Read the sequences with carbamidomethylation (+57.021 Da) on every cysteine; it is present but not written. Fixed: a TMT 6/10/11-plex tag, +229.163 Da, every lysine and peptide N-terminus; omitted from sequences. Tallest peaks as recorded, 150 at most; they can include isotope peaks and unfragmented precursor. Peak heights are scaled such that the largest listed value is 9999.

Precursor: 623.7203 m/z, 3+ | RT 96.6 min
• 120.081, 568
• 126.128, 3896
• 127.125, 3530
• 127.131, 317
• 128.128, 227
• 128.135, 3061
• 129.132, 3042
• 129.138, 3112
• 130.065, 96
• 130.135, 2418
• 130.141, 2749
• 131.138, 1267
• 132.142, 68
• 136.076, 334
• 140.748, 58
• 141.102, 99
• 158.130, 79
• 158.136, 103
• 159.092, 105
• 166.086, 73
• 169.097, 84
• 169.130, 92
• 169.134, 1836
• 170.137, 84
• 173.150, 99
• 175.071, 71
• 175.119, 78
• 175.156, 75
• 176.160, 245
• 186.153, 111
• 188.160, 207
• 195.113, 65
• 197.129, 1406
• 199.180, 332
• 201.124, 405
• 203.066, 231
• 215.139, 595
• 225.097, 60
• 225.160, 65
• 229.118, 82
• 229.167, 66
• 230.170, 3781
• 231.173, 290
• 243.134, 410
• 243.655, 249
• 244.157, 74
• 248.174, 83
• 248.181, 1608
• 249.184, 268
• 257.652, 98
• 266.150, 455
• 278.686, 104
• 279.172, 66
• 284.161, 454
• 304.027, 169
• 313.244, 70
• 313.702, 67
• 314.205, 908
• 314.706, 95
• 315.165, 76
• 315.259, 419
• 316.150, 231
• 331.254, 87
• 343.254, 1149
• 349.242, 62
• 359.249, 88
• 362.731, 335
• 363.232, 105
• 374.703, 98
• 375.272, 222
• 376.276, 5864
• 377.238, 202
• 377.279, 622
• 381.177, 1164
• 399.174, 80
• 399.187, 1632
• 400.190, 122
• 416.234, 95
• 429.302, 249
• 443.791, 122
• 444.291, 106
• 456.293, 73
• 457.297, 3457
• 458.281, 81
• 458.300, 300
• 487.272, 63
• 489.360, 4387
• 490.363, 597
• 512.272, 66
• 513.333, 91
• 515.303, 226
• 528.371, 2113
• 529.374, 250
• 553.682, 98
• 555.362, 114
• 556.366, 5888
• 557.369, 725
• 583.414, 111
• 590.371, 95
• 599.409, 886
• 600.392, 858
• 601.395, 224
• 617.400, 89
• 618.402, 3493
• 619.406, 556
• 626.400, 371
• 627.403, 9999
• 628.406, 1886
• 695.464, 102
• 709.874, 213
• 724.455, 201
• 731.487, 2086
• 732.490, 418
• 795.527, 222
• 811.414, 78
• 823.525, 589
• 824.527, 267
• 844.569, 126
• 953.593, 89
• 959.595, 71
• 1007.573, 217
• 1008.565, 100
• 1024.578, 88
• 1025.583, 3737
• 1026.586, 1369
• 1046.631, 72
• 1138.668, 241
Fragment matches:
| m/z | ion |
|---|---|
| 376.276 | y1 |
| 489.360 | y2 |
| 618.402 | y3 |
| 731.487 | y4 |
| 844.569 | y5 |
| 959.595 | y6 |
| 1046.631 | y7 |
| 343.254 | b1 |
| 457.297 | b2 |
| 556.366 | b3 |
| 627.403 | b4 |
| 724.455 | b5 |
| 823.525 | b6 |
| 1025.583 | b8 |
| 1138.668 | b9 |
| 359.249 | y1-NH3 |
| 600.392 | y3-H2O |
| 515.303 | y7-NH3 2+ |
| 1007.573 | b8-H2O |
| 315.259 | a1 |
| 429.302 | a2 |
| 528.371 | a3 |
| 599.409 | a4 |
| 795.527 | a6 |
| 141.102 | internal-AP-CO |
| 169.097 | internal-AP |
| 169.134 | internal-PV-CO |
| 175.071 | internal-SD-CO |
| 197.129 | internal-PV |
| 201.124 | internal-DI-CO |
| 203.066 | internal-SD |
| 215.139 | internal-IE-CO |
| 229.118 | internal-DI |
| 243.134 | internal-IE |
| 266.150 | internal-PVS-H2O |
| 284.161 | internal-PVS |
| 316.150 | internal-SDI |
| 399.187 | internal-PVSD |
| 512.272 | internal-PVSDI |
| 230.170 | intact tag |
| 126.128 | tag reporter |
| 127.125 | tag reporter |
| 127.131 | tag reporter |
| 128.128 | tag reporter |
| 128.135 | tag reporter |
| 129.132 | tag reporter |
| 129.138 | tag reporter |
| 130.135 | tag reporter |
| 130.141 | tag reporter |
| 131.138 | tag reporter |
| 132.142 | tag reporter isotope |
| 170.137 | internal-PV-CO isotope |
| 231.173 | intact tag isotope |
| 377.279 | y1 isotope |
| 400.190 | internal-PVSD isotope |
| 458.300 | b2 isotope |
| 490.363 | y2 isotope |
| 529.374 | a3 isotope |
| 557.369 | b3 isotope |
| 601.395 | y3-H2O isotope |
| 619.406 | y3 isotope |
| 628.406 | b4 isotope |
| 732.490 | y4 isotope |
| 824.527 | b6 isotope |
| 1026.586 | b8 isotope |
Leading candidate: LNVAPVSDIIEIK, probability 99%
Modifications: only the fixed ones
Formula: C80[13C]8H151N17[15N]2O24
Calculated monoisotopic mass: 1868.1388 Da
Share of listed intensity explained: 89%
Source protein: Electron transfer flavoprotein subunit alpha, mitochondrial (Etfa, Q99LC5)
Precursor neutral mass: 1868.139 Da

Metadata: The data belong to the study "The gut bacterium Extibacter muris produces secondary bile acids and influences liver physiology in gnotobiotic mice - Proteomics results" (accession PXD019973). Sample: Mus musculus. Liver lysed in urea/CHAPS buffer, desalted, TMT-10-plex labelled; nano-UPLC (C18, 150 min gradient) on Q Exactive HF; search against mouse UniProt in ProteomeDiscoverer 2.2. Conditions of this sample: material: liver. Peptides were generated by digestion with trypsin. Measurements were performed with Q Exactive HF as the instrument.